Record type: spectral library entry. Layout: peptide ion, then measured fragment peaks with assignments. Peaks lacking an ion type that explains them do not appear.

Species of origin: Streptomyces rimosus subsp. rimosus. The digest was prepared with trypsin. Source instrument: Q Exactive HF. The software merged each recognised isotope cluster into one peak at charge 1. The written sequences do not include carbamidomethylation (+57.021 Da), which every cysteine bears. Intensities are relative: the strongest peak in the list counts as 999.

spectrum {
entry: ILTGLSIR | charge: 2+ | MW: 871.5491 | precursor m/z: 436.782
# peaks
74.061 / 36 "immonium T"; 86.097 / 999 "immonium L/I"; 112.088 / 26 "immonium R-NH3"; 158.093 / 32 "y1-NH3"; 175.119 / 230 "y1"
199.181 / 232 "a2"; 227.176 / 57 "b2"; 271.174 / 18 "y2-NH3"; 288.204 / 14 "y2"; 371.235 / 18 "y7-H2O^2"
375.237 / 20 "y3"; 488.321 / 12 "y4"; 545.344 / 46 "y5"; 646.390 / 252 "y6"; 741.466 / 12 "y7-H2O"
759.472 / 38 "y7"
}
How sure: almost certain

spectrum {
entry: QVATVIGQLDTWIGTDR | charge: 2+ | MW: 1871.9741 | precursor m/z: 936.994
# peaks
159.092 / 67 "immonium W"; 171.113 / 53 "internal-VA"; 175.120 / 182 "y1"; 183.113 / 123 "internal-TV-H2O"; 185.165 / 63 "internal-VI-CO"
186.088 / 40 "internal-GQ"; 200.140 / 246 "a2"; 201.123 / 37 "internal-TV"; 210.124 / 59 "b2-H2O"; 211.108 / 46 "b2-NH3"
213.160 / 71 "internal-VI"; 228.135 / 239 "b2"; 242.151 / 39 "internal-QL"; 254.151 / 110 "internal-VAT-H2O"; 272.162 / 54 "internal-VAT"
281.161 / 60 "b3-H2O"; 282.144 / 57 "b3-NH3"; 299.172 / 177 "b3"; 371.231 / 40 "internal-VATV"; 382.210 / 180 "b4-H2O"
383.193 / 141 "b4-NH3"; 400.222 / 95 "b4"; 448.216 / 179 "y4"; 481.279 / 171 "b5-H2O"; 482.266 / 79 "b5-NH3"
499.290 / 60 "b5"; 561.302 / 83 "y5"; 594.362 / 42 "b6-H2O"; 747.379 / 80 "y6"; 848.427 / 342 "y7"
963.455 / 182 "y8"; 1076.541 / 201 "y9"; 1204.593 / 138 "y10"; 1244.594 / 64 "y11-NH3"; 1261.621 / 999 "y11"
1356.693 / 38 "y12-H2O"; 1374.705 / 759 "y12"; 1473.774 / 210 "y13"; 1574.822 / 217 "y14"; 1645.858 / 299 "y15"
}
How sure: almost certain

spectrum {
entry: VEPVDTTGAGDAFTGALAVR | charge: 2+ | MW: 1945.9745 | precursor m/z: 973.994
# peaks
175.120 / 334 "y1"; 201.124 / 161 "a2"; 229.119 / 182 "b2"; 312.156 / 590 "internal-PVD"; 326.170 / 100 "b3"
345.225 / 101 "y3"; 413.203 / 146 "internal-PVDT"; 425.240 / 56 "b4"; 586.365 / 66 "y6"; 623.299 / 137 "b6-H2O"
687.417 / 144 "y7"; 850.938 / 139 "y18-H2O^2"; 851.429 / 67 "y18-NH3^2"; 905.523 / 431 "y9"; 1020.552 / 164 "y10"
1077.571 / 858 "y11"; 1148.610 / 313 "y12"; 1205.631 / 999 "y13"; 1306.680 / 622 "y14"; 1407.726 / 392 "y15"
1522.754 / 711 "y16"; 1621.815 / 130 "y17"; 1718.872 / 692 "y18"
}
How sure: almost certain

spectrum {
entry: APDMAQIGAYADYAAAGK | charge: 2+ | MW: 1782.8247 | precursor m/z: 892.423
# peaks
275.171 / 119 "y3"; 284.124 / 284 "b3"; 346.209 / 127 "y4"; 387.171 / 104 "a4"; 415.164 / 293 "b4"
417.247 / 102 "y5"; 458.206 / 152 "a5"; 486.200 / 193 "b5"; 580.315 / 175 "y6"; 614.259 / 286 "b6"
727.342 / 187 "b7"; 837.405 / 232 "b9-H2O"; 1000.488 / 291 "y10"; 1057.497 / 999 "y11"; 1170.578 / 373 "y12"
1281.614 / 225 "y13-NH3"; 1349.594 / 178 "b13-H2O"
}
How sure: almost certain